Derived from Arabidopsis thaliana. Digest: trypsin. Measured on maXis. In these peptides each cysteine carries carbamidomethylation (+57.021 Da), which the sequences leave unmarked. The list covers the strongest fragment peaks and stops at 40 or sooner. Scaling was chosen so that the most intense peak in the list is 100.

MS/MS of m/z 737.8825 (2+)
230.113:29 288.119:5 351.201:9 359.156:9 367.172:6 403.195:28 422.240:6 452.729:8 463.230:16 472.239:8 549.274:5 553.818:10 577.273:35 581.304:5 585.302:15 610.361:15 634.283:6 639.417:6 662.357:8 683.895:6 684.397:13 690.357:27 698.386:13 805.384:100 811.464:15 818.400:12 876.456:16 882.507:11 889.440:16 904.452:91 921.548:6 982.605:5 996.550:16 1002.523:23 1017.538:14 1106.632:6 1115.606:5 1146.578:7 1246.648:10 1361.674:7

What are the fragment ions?
y3 351.20
y4 422.24
y5 585.30
y6 698.39
y7 811.46
y8 882.51
y9 996.55
y11 1246.65
y12 1361.67

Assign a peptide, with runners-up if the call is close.
IDSYNALLYAFGK (very strong, 99%)

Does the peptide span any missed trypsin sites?
Zero missed sites.

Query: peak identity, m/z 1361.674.
The ion y12 gives the peak at m/z 1361.674; it corresponds to the last 12 residues (DSYNALLYAFGK), charge 1+.

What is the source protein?
Pentatricopeptide repeat-containing protein At1g26460, mitochondrial (At1g26460, Q9FZD1), residues 505 to 517 (not unique: other genes encoding it, 3).